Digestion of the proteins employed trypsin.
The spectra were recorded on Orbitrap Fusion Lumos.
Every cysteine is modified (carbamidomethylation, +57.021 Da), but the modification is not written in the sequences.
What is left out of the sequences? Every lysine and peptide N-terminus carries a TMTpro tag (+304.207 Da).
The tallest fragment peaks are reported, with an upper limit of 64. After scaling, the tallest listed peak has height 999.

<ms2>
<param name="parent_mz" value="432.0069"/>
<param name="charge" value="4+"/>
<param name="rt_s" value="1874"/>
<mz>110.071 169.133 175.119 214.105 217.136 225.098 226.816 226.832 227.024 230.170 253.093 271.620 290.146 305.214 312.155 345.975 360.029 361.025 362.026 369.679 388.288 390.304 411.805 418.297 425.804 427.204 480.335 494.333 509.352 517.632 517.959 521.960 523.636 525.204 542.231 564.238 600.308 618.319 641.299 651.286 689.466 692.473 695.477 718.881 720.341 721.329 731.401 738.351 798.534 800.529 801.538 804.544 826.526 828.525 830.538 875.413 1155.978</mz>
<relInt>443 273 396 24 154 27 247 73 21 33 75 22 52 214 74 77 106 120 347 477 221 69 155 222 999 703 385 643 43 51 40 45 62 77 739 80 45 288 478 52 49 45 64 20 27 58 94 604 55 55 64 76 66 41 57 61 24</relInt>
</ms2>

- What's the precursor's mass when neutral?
  1723.998 Da; that is (m/z − 1.00728) times 4.

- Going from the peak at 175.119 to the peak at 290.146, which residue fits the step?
  The difference is 115.027, which corresponds to aspartate (D), residue mass 115.027.

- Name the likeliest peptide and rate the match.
  LKHPVDHDR
Est. probability: 0.99

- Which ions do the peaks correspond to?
  425.804 b2^2; 542.231 y4; 427.204 y3; 494.333 b3^2; 738.351 y6; 641.299 y5; 369.679 y6^2; 110.071 immonium H; 175.119 y1; 418.297 b1; 305.214 tag ion; 564.238 internal PVDHD; 525.204 y4-NH3; 253.093 internal DH; 312.155 internal PVD; 390.304 a1; 875.413 y7; 721.329 y6-NH3; 290.146 y2; 517.632 b8^3; 225.098 internal DH-CO; 720.341 y6-H2O; 214.105 y3^2; 271.620 y4^2

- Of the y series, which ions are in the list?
  y1, y2, y3, y4, y5, y6 and y7.

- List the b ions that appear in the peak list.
  b1, b2, b3 and b8.

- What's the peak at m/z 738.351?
  That's y6 at m/z 738.351, in other words the last 6 residues (PVDHDR), charge 1+.

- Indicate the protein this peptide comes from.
  Sodium/glutamate symporter (gltS, Q6MJZ3), residues 187 to 195.